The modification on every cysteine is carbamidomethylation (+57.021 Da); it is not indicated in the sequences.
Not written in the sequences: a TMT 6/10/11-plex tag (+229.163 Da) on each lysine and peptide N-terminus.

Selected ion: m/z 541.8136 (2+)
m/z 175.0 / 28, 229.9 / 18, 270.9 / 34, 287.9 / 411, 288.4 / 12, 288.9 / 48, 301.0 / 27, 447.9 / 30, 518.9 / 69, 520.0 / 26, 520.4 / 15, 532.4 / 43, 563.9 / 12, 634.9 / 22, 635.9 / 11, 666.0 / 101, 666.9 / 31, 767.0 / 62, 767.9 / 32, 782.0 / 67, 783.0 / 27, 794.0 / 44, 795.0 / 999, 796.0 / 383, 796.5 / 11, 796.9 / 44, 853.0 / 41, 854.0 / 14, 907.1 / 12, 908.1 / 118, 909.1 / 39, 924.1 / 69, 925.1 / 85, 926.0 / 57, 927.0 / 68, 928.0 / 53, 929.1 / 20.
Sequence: AFAFELR 95%
Formula: C49[13C]4H80N11[15N]O12; Calculated monoisotopic mass: 1081.6123 Da; Backbone bonds with an ion: 6 of 6; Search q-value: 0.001; Protein match: Carboxypeptidase A6 (CPA6, Q8N4T0); Location: 394-400; Species: Homo sapiens; Residues the ladder does not order: none
Annotated peaks:
175.0	y1 +R
287.9	y2 +L
634.9	y5 +AFE
782.0	y6 +F
301.0	b1 +A
447.9	b2 +F
518.9	b3 +A
666.0	b4 +F
795.0	b5 +E
908.1	b6 +L
270.9	y2-NH3
532.4	precursor-H2O++
520.0	b3 13C
635.9	y5 13C
666.9	b4 13C
783.0	y6 13C
796.0	b5 13C
909.1	b6 13C

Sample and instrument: Species: Homo sapiens. Conditions of this sample: material: lens capsule; fraction: 29% acetonitrile elution step. Peptides were generated by digestion with trypsin. The measurements used Orbitrap Fusion as the mass spectrometer and CID for fragmentation. Fragment tolerance: 0.5 m/z.